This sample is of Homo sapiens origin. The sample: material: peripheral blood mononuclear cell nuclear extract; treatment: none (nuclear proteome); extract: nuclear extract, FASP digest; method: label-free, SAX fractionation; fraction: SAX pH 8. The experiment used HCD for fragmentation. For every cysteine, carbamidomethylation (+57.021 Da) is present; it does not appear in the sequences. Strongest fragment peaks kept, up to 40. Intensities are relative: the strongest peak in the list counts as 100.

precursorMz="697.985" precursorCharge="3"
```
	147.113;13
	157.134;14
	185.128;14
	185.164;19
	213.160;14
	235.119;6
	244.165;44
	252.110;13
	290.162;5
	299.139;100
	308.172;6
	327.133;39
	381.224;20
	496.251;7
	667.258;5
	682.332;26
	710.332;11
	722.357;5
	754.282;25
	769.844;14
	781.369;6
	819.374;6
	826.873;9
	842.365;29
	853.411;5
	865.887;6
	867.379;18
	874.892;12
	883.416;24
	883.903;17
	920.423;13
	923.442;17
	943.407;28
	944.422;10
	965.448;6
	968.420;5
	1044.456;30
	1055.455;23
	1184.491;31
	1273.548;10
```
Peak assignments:
- 147.113: y1+
- 235.119: internal-HP
- 244.165: y2+
- 252.110: internal-NH
- 299.139: a2+
- 327.133: b2+
- 381.224: y3+
- 496.251: y4+
- 682.332: y5+
- 769.844: y12++
- 819.374: b6+
- 826.873: y13++
- 842.365: y6+
- 874.892: y14-NH3++
- 883.416: y14++
- 920.423: b7+
- 943.407: y7+
- 1044.456: y8+
- 1273.548: y10+
Proposed sequence: YYINHQTQTTCWDHPK (confidence 99%)
Chemical formula: C93H130N26O28S
Calculated mass: 2090.9269 Da
Intensity explained: 63%
Bond coverage: 13 of 15
From protein: Utrophin (UTRN, P46939)
Position in protein: 2829-2844
Neutral mass: 2090.933 Da